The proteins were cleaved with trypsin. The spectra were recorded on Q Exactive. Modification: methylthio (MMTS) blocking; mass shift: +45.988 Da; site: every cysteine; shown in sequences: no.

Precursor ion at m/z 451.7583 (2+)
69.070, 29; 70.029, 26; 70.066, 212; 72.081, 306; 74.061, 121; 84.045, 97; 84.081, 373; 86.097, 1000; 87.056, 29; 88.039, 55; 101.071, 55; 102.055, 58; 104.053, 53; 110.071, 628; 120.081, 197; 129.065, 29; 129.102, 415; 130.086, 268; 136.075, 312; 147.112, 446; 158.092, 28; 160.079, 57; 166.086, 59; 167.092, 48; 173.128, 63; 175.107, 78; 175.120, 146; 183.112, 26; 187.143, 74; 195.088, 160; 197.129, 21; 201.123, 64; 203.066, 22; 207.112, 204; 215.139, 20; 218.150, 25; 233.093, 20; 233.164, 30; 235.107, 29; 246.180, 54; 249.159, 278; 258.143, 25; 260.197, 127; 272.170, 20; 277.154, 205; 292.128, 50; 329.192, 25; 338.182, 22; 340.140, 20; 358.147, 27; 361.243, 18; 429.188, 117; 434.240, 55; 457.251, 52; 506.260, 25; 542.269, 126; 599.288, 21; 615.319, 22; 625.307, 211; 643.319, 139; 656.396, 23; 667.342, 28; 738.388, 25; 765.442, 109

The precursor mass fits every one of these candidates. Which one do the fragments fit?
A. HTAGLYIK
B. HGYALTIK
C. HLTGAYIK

HGYALTIK, listed as B.

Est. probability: 0.99
Ions assigned: imm(L/I) (86.097), imm(H) (110.071), y1 (147.112), y1-H2O (129.102), imm(K-NH3) (84.081), imm(Y) (136.075), y1-NH3 (130.086), b6-H2O (625.307), internal YA-CO (207.112), b2 (195.088), b6 (643.319), y2 (260.197), b5 (542.269), imm(T) (74.061), b4 (429.188), y7 (765.442), internal LT-CO (187.143), internal GYA (292.128), a2 (167.092), internal YA (235.107), b3 (358.147), b7-H2O (738.388), a6 (615.319), internal LT-H2O (197.129), b3-H2O (340.140), internal LT (215.139), y3 (361.243)